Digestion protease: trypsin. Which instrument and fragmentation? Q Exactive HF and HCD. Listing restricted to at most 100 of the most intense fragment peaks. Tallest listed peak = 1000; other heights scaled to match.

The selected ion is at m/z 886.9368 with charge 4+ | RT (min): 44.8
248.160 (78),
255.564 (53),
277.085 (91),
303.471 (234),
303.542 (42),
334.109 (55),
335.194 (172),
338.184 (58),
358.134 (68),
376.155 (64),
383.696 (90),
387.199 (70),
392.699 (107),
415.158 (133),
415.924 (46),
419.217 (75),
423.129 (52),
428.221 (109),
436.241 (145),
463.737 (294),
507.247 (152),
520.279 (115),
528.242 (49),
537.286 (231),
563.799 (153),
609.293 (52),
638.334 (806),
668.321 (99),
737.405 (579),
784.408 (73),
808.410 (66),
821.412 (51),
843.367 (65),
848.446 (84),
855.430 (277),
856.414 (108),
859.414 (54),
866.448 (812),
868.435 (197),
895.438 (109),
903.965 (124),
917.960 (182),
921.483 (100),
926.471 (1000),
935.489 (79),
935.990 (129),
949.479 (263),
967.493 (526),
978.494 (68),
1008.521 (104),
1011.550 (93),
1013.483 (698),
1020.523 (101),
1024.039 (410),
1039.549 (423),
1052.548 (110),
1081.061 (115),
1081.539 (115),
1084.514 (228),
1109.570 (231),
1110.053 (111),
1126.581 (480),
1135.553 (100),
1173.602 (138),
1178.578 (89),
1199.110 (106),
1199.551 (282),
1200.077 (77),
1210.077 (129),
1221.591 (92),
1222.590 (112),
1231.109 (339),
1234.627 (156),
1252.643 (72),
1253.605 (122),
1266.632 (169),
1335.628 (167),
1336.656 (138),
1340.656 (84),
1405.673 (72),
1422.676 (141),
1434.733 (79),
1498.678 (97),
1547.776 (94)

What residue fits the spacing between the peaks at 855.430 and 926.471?
The residue matching the gap of 71.041 is alanine (A), residue mass 71.037.

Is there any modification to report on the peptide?
Yes, it is modified: oxidation on M14 and oxidation on M26.

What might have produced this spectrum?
{"TERPVNSAAISPIM(+15.99)DHVVLGGGQDAM(+15.99)EVTTTSTK": "99%"}

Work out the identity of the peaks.
926.471 b9; 866.448 y8; 638.334 y6; 1013.483 y9; 737.405 y7; 967.493 b18++; 1126.581 b11; 1039.549 b10; 1024.039 b19++; 1231.109 b24++; 463.737 b9++; 1199.551 y11; 855.430 b8; 949.479 y9-CH4SO; 1109.570 b22++; 537.286 y5; 1084.514 y10; 868.435 b16++; 917.960 b17++; 335.194 y3; 1266.632 b25++; 563.799 b11++; 507.247 y9++; 436.241 y4; 1336.656 y26-H2O++; 1173.602 b23++; 1210.077 y23++; 1253.605 y24++; 1081.061 b21++; 520.279 b10++; 1222.590 b24-NH3++; 1052.548 b20++; 428.221 b8++; 392.699 b7++; 1020.523 y10-CH4SO; 1135.553 y11-CH4SO; 1498.678 y15; 1221.591 y24-CH4SO++; 277.085 int M(+15.99)E; 383.696 b7-H2O++; 848.446 y8-H2O; 248.160 y2; 419.217 y4-NH3; 784.408 b7; 387.199 b3; 358.134 int GGQD; 376.155 int IM(+15.99)D; 334.109 int DAM(+15.99); 859.414 b16-H2O++

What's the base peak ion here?
The ion b9 gives the peak at m/z 926.471; it corresponds to the first 9 residues (TERPVNSAA), charge 1+.

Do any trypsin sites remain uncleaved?
None present.